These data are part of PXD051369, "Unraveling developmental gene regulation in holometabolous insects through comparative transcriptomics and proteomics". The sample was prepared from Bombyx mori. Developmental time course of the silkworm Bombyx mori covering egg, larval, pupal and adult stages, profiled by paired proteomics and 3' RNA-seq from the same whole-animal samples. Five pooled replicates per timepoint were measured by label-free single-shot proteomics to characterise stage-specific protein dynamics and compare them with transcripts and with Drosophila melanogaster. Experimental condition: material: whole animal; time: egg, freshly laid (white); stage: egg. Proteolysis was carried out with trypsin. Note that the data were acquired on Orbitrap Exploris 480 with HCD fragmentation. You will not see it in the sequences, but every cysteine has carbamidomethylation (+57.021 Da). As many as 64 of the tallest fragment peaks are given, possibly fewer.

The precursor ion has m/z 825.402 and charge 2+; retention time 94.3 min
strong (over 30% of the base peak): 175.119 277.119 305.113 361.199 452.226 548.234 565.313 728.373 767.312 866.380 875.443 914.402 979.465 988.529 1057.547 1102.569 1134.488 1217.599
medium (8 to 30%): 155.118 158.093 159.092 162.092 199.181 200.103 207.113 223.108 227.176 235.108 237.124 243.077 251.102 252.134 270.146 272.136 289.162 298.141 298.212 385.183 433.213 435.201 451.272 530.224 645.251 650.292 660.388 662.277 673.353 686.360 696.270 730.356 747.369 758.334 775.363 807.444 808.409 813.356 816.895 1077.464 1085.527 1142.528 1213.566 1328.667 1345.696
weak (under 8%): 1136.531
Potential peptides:
1) [Delta:H(2)C(2)]-YDKDNLFYIYNR (prob. 90%)
Modifications: an acetaldehyde adduct on the N-terminus | Theoretical neutral mass: 1648.7886 Da | Backbone bonds with an ion: 10 of 11 | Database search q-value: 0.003 | Precursor neutral mass: 1648.789 Da
Ion assignments: 158.093 -> y1-NH3, 162.092 -> a1, 175.119 -> y1, 272.136 -> y2-NH3, 277.119 -> a2, 289.162 -> y2, 305.113 -> b2, 433.213 -> b3, 435.201 -> y3-NH3, 452.226 -> y3, 530.224 -> b4-H2O, 548.234 -> b4, 565.313 -> y4, 645.251 -> b5-NH3, 662.277 -> b5, 673.353 -> y10²⁺, 728.373 -> y5, 747.369 -> a6, 758.334 -> b6-NH3, 775.363 -> b6, 816.895 -> p-NH3²⁺, 875.443 -> y6, 988.529 -> y7, 1102.569 -> y8, 1217.599 -> y9, 1328.667 -> y10-NH3, 1345.696 -> y10